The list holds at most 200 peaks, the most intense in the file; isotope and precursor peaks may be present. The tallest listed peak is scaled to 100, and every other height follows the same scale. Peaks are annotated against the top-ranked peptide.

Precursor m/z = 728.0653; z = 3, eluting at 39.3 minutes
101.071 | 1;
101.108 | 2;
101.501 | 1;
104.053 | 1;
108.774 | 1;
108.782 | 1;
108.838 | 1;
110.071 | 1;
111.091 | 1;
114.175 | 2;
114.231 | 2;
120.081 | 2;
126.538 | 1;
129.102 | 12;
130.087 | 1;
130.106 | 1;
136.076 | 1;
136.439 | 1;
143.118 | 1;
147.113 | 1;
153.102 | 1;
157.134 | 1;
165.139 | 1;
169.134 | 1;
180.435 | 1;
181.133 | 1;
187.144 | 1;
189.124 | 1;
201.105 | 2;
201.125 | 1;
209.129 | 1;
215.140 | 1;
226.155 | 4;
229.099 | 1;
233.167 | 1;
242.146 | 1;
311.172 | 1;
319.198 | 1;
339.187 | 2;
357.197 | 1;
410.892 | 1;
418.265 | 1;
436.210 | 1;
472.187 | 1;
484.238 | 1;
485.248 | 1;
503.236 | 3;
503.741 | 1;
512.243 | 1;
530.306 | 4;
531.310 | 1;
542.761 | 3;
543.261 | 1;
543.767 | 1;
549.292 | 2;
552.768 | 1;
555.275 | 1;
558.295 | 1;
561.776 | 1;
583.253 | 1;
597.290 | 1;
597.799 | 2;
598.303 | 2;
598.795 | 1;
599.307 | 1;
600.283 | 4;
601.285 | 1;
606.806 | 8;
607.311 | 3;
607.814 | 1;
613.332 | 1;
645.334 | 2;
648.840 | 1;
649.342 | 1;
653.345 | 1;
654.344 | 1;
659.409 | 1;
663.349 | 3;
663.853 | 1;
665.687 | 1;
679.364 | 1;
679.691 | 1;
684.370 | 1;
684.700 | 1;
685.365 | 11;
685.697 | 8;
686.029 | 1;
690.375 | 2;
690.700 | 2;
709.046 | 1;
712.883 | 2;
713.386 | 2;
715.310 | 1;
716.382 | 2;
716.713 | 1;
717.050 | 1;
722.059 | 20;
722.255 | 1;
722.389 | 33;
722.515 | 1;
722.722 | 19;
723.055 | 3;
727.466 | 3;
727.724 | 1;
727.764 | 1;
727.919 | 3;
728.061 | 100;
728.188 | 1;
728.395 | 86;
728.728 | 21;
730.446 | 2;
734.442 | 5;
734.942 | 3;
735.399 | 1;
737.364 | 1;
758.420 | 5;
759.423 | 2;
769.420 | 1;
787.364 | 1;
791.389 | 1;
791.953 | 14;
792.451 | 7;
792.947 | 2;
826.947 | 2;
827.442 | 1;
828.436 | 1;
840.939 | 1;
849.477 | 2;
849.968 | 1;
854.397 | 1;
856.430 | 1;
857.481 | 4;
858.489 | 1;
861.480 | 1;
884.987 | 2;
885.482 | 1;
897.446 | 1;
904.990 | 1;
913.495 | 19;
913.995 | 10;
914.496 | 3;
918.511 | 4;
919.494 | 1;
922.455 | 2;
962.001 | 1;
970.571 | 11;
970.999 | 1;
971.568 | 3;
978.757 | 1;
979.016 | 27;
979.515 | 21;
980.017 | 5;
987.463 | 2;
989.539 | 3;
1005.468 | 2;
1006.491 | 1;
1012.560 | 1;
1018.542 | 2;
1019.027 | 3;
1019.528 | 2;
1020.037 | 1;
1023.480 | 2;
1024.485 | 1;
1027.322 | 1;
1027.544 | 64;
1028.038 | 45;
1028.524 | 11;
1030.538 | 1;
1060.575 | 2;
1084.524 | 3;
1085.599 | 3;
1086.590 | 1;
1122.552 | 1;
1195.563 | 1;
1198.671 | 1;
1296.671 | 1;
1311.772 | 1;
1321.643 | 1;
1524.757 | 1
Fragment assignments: y2 (189.124); y5 (530.306); y6 (645.334); y7 (758.420); y8 (857.481); y9 (970.571); y10 (1085.599); y11 (1198.671); y12 (1311.772); y13²⁺ (734.442); y14²⁺ (791.953); y15²⁺ (849.477); y16²⁺ (884.987); y17²⁺ (913.495); y18²⁺ (979.016); y19²⁺ (1027.544); y19³⁺ (685.365); b2 (226.155); b3 (357.197); b6 (600.283); b7 (715.310); b8²⁺ (436.210); b10²⁺ (549.292); b11²⁺ (606.806); b12²⁺ (663.349); b13²⁺ (712.883); b14²⁺ (769.420); b15²⁺ (826.947); b16²⁺ (904.990); y19-H2O²⁺ (1018.542); y19-NH3²⁺ (1019.027); b2-NH3 (209.129); b3-H2O (339.187); b6-NH3 (583.253); b9-NH3²⁺ (484.238); b11-H2O²⁺ (597.799); b11-NH3²⁺ (598.303); b12-H2O²⁺ (654.344); a1 (101.108); precursor-H2O³⁺ (722.059); precursor-NH3³⁺ (722.389); precursor³⁺ (728.061); int(PM-CO) (201.105); int(PM) (229.099); int(PMGAD) (472.187); Imm-M (104.053); y5 13C (531.310); b6 13C (601.285); b11²⁺ 13C (607.311); b11²⁺ 13C2 (607.814); b12²⁺ 13C (663.853); y19³⁺ 13C (685.697); y19³⁺ 13C2 (686.029); b13²⁺ 13C (713.386); precursor-NH3³⁺ 13C (722.722); precursor-NH3³⁺ 13C2 (723.055); precursor³⁺ 13C (728.395); precursor³⁺ 13C2 (728.728); y13²⁺ 13C (734.942); y7 13C (759.423); y14²⁺ 13C (792.451); y14²⁺ 13C2 (792.947); b15²⁺ 13C (827.442); y8 13C (858.489); y16²⁺ 13C (885.482); y17²⁺ 13C (913.995); y17²⁺ 13C2 (914.496); y9 13C (971.568); y18²⁺ 13C (979.515); y18²⁺ 13C2 (980.017); y19-NH3²⁺ 13C (1019.528); y19-NH3²⁺ 13C2 (1020.037); y19²⁺ 13C (1028.038)
ID: KPMGADDRIIDIVLDRANGL (confident)
Molecular formula: C93H160N28O30S; Theoretical neutral mass: 2181.1576 Da; Cleavages seen: 17 of 19; Order taken from the database: A17-N18, G19-L20
Probable co-eluting peptide: FAIRDMGMTVAAGMAIQVTAK/3 at m/z 728.05, with y1 (147.113); y3 (319.198); y4 (418.265); y6 (659.409); y7 (730.446); b7 (791.389); y9 (918.511); b9 (1023.480); b10 (1122.552); b13 (1321.643)

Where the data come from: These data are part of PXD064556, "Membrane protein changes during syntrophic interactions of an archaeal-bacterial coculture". Species in the dataset: Nitratidesulfovibrio vulgaris str. Hildenborough and Methanococcus maripaludis S2. Sample conditions: treatment: monoculture; material: whole cells; medium: CCMA medium, anaerobic, 37 °C; time: stationary phase. Proteolytic enzyme: trypsin. Acquisition: HCD on Orbitrap Exploris 480.